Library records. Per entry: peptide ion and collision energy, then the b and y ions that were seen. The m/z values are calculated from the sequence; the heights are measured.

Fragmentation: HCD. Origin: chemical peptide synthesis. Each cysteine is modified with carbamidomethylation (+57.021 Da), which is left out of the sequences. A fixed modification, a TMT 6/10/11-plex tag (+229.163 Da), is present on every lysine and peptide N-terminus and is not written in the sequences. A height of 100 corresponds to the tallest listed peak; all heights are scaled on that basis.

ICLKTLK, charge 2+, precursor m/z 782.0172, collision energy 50
503.285 | 100.0 "b2";
343.254 | 74.0 "b1";
376.276 | 45.0 "y1";
616.369 | 25.0 "b3";
590.407 | 21.0 "y3";
489.360 | 20.0 "y2";
973.627 | 16.0 "b4";
947.665 | 7.0 "y4";
487.317 | 6.0 "b4^2+";
1074.675 | 4.0 "b5";
1220.780 | 4.0 "y6"

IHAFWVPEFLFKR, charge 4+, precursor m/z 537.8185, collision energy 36
583.350 | 100.0 "y7^2+";
632.884 | 17.0 "y8^2+";
698.419 | 17.0 "b4";
551.350 | 16.0 "b3";
240.660 | 15.0 "b2^2+";
480.313 | 15.0 "b2";
725.924 | 13.0 "y9^2+";
276.179 | 12.0 "b3^2+";
470.303 | 12.0 "y5^2+";
349.713 | 8.0 "b4^2+";
442.753 | 8.0 "b5^2+";
343.254 | 7.0 "b1";
389.236 | 7.0 "y7^3+";
492.287 | 6.0 "b6^2+";
534.824 | 6.0 "y6^2+";
799.458 | 4.0 "y10^2+";
884.498 | 3.0 "b5";
1165.693 | 3.0 "y7";
175.119 | 2.0 "y1"

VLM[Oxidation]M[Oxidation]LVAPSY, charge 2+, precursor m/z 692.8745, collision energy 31
366.166 | 100.0 "y3";
1019.583 | 85.0 "b7";
948.546 | 59.0 "b6";
849.478 | 41.0 "b5";
736.393 | 35.0 "b4";
269.113 | 25.0 "y2";
437.203 | 25.0 "y4";
589.358 | 17.0 "b3";
442.323 | 6.0 "b2";
182.081 | 5.0 "y1";
329.239 | 5.0 "b1"

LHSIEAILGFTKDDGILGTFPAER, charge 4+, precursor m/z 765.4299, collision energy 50
567.345 | 100.0 "b3";
343.254 | 92.0 "b1";
480.313 | 86.0 "b2";
284.176 | 83.0 "b3^2+";
240.660 | 77.0 "b2^2+";
405.240 | 53.0 "b5^2+";
175.119 | 49.0 "y1";
809.472 | 42.0 "b5";
472.251 | 32.0 "y4";
880.509 | 24.0 "b6";
440.758 | 21.0 "b6^2+";
340.718 | 18.0 "b4^2+";
680.429 | 18.0 "b4";
1060.579 | 18.0 "y10";
777.389 | 16.0 "y7";
619.320 | 9.0 "y5";
890.473 | 9.0 "y8";
375.199 | 6.0 "y3";
689.375 | 6.0 "y17^3+";
831.458 | 5.0 "y21^3+";
1175.605 | 5.0 "y11";
304.162 | 4.0 "y2";
720.367 | 4.0 "y6";
993.593 | 3.0 "b7";
860.469 | 2.0 "y22^3+";
236.629 | 1.0 "y4^2+";
1290.632 | 1.0 "y12"

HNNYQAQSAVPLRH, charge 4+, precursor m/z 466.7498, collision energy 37
522.315 | 100.0 "y4";
443.722 | 62.0 "b5^2+";
156.077 | 54.0 "y1";
479.241 | 40.0 "b6^2+";
379.693 | 27.0 "b4^2+";
261.661 | 25.0 "y4^2+";
298.161 | 24.0 "b3^2+";
758.378 | 19.0 "b4";
595.315 | 13.0 "b3";
425.262 | 12.0 "y3";
886.437 | 11.0 "b5";
621.383 | 9.0 "y5";
957.474 | 9.0 "b6";
543.270 | 7.0 "b7^2+";
481.272 | 6.0 "b2";
312.178 | 4.0 "y2";
586.786 | 4.0 "b8^2+";
692.420 | 4.0 "y6";
779.452 | 4.0 "y7";
241.140 | 3.0 "b2^2+";
570.308 | 2.0 "b13^3+";
311.195 | 1.0 "y5^2+"

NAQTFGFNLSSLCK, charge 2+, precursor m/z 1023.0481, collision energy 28
543.309 | 100.0 "b3";
644.357 | 81.5 "b4";
791.425 | 80.2 "b5";
415.250 | 76.6 "b2";
1254.671 | 72.9 "y9";
823.455 | 70.4 "y5";
376.276 | 66.7 "y1";
536.306 | 66.7 "y2";
1050.582 | 62.9 "y7";
344.213 | 58.0 "b1";
736.422 | 49.4 "y4";
995.515 | 45.7 "b7";
1502.787 | 40.7 "y11";
1401.740 | 34.6 "y10";
1109.558 | 30.9 "b8";
1222.642 | 30.9 "b9";
848.446 | 29.6 "b6";
1197.650 | 27.1 "y8";
649.390 | 24.7 "y3";
936.539 | 21.0 "y6";
1309.674 | 21.0 "b10";
1509.790 | 14.8 "b12";
1396.706 | 9.9 "b11";
1630.846 | 9.9 "y12"

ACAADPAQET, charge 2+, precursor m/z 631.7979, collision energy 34
718.339 | 100.0 "b5";
886.429 | 24.0 "b7";
603.312 | 15.0 "b4";
532.275 | 9.0 "b3";
120.066 | 7.0 "y1";
1014.488 | 7.0 "b8";
461.238 | 5.0 "b2";
815.392 | 4.0 "b6";
249.108 | 3.0 "y2";
301.207 | 3.0 "b1";
545.257 | 3.0 "y5";
377.167 | 2.0 "y3"

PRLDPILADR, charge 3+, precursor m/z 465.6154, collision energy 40
356.221 | 100.0 "b4^2+";
684.404 | 48.0 "y6";
175.119 | 42.0 "y1";
242.166 | 30.0 "b2^2+";
474.267 | 14.0 "y4";
361.183 | 7.0 "y3";
404.748 | 7.0 "b5^2+";
298.708 | 5.0 "b3^2+";
461.290 | 5.0 "b6^2+";
587.351 | 5.0 "y5";
711.435 | 5.0 "b4";
483.324 | 4.0 "b2";
290.146 | 3.0 "y2";
517.832 | 2.0 "b7^2+";
596.408 | 2.0 "b3";
610.864 | 2.0 "b9^2+";
921.572 | 2.0 "b6";
808.488 | 1.0 "b5"

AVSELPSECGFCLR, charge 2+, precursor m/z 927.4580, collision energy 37
301.207 | 100.0 "b1";
616.350 | 100.0 "b4";
729.434 | 66.0 "b5";
1125.482 | 58.0 "y9";
400.276 | 42.0 "b2";
175.119 | 39.0 "y1";
487.308 | 32.0 "b3";
812.354 | 27.0 "y6";
1238.566 | 25.0 "y10";
1454.640 | 22.0 "y12";
1553.709 | 14.0 "y13";
652.324 | 10.0 "y5";
1042.562 | 10.0 "b8";
288.203 | 8.0 "y2";
1367.608 | 8.0 "y11";
913.519 | 7.0 "b7";
1028.429 | 7.0 "y8";
1259.614 | 6.0 "b10";
1679.797 | 6.0 "b13";
1202.592 | 5.0 "b9";
448.234 | 4.0 "y3";
595.302 | 4.0 "y4";
826.487 | 2.0 "b6";
1406.682 | 2.0 "b11"

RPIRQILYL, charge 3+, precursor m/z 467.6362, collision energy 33
553.872 | 100.0 "b7^2+";
132.102 | 42.8 "y1";
295.165 | 40.8 "y2";
497.330 | 40.8 "b6^2+";
635.403 | 40.8 "b8^2+";
483.324 | 24.5 "b2";
440.788 | 18.4 "b5^2+";
193.639 | 14.3 "b1^2+";
376.758 | 12.2 "b4^2+";
386.271 | 6.1 "b1";
1015.630 | 6.1 "y8"

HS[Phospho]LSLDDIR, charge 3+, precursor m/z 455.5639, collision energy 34
288.203 | 100.0 "y2";
518.257 | 29.0 "y4";
718.373 | 22.0 "y6";
631.341 | 18.0 "y5";
175.119 | 13.0 "y1";
367.229 | 13.0 "b1";
403.230 | 13.0 "y3";
267.617 | 7.0 "b2^2+";
184.118 | 5.0 "b1^2+";
367.675 | 2.0 "b4^2+";
534.227 | 2.0 "b2";
316.174 | 1.0 "y5^2+";
324.159 | 1.0 "b3^2+"

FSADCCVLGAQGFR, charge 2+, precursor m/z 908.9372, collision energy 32
650.335 | 100.0 "b4";
377.239 | 68.8 "b1";
1167.540 | 68.8 "y10";
175.119 | 37.5 "y1";
464.271 | 37.5 "b2";
1440.636 | 37.5 "y13";
635.326 | 31.2 "y6";
1069.464 | 31.2 "b7";
970.396 | 25.0 "b6";
535.308 | 18.8 "b3";
748.410 | 18.8 "y7";
1182.548 | 18.8 "b8";
1282.567 | 18.8 "y11";
379.209 | 12.5 "y3";
810.365 | 12.5 "b5";
847.478 | 12.5 "y8";
1007.509 | 12.5 "y9";
1239.570 | 12.5 "b9";
1310.607 | 12.5 "b10";
1353.604 | 12.5 "y12";
507.267 | 6.2 "y4";
578.305 | 6.2 "y5";
1642.755 | 6.2 "b13"

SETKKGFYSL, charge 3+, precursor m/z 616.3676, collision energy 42
446.245 | 100.0 "b2";
317.202 | 78.0 "b1";
219.134 | 46.0 "y2";
547.292 | 36.0 "b3";
765.950 | 34.0 "y9^2+";
132.102 | 28.0 "y1";
701.429 | 26.0 "y8^2+";
452.779 | 23.0 "b4^2+";
943.545 | 23.0 "y6";
733.453 | 11.0 "b7^2+";
659.919 | 9.0 "b6^2+";
904.550 | 8.0 "b4";
650.905 | 7.0 "y7^2+";
382.197 | 5.0 "y3";
631.408 | 5.0 "b5^2+"